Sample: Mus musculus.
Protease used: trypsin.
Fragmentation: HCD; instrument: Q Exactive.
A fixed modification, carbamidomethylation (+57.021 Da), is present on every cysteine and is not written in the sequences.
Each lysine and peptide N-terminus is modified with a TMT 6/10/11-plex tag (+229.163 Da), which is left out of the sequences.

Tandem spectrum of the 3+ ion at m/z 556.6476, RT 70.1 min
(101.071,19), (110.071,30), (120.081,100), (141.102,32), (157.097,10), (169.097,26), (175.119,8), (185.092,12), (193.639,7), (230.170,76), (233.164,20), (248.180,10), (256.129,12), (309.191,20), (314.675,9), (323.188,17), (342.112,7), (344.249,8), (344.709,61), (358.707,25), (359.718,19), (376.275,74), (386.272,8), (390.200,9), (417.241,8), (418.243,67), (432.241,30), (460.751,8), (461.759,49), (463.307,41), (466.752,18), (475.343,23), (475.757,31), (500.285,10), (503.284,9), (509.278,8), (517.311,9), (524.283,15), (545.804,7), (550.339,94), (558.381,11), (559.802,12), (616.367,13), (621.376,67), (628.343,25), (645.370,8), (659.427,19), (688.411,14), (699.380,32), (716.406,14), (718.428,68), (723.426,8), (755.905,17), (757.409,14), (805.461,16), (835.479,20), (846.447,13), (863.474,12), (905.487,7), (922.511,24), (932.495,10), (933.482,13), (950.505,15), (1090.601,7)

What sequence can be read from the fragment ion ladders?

The neutral mass calculated from the precursor m/z 556.6476 and charge 3+ is 1666.921 Da.

The y series goes from the C-terminus, and its starting value is water plus a proton (19.018):
y1 376.275: +357.257 = K(+229.16)
y2 463.307: +87.032 = S
y3 550.339: +87.032 = S
y4 621.376: +71.037 = A
y5 718.428: +97.052 = P
y6 805.461: +87.033 = S
MH+ - last y ion: 862.47 = a gap (residues unknown)

Here is the b series, read from the N-terminus and starting from a proton (1.007):
b1 386.272: +385.265 = R with the terminal +229.16
b2 517.311: +131.039 = M
b3 645.370: +128.059 = Q
b4 716.406: +71.036 = A
b5 863.474: +147.068 = F
b6 950.505: +87.031 = S

The sequence assigned to this spectrum is RMQAFSPASSK, and its computed mass is 1666.923 Da.

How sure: almost certain
What each peak is: Q immonium = 101.07, F immonium = 120.08, int PA-CO = 141.10, int SP-CO = 157.10, int PA = 169.10, int SP = 185.09, b1^2+ = 193.64, cleaved tag = 230.17, int SPA = 256.13, b3-NH3^2+ = 314.68, b3^2+ = 323.19, b4^2+ = 358.71, y5^2+ = 359.72, y1 = 376.28, b1 = 386.27, b5^2+ = 432.24, y2 = 463.31, b6-H2O^2+ = 466.75, b6^2+ = 475.76, b2-NH3 = 500.29, y8-H2O^2+ = 503.28, b2 = 517.31, b7^2+ = 524.28, y3 = 550.34, b8^2+ = 559.80, y4 = 621.38, b3-NH3 = 628.34, b3 = 645.37, a4 = 688.41, b4-NH3 = 699.38, b4 = 716.41, y5 = 718.43, y6 = 805.46, a5 = 835.48, b5-NH3 = 846.45, b5 = 863.47, a6 = 922.51, b6-H2O = 932.50, b6-NH3 = 933.48, b6 = 950.51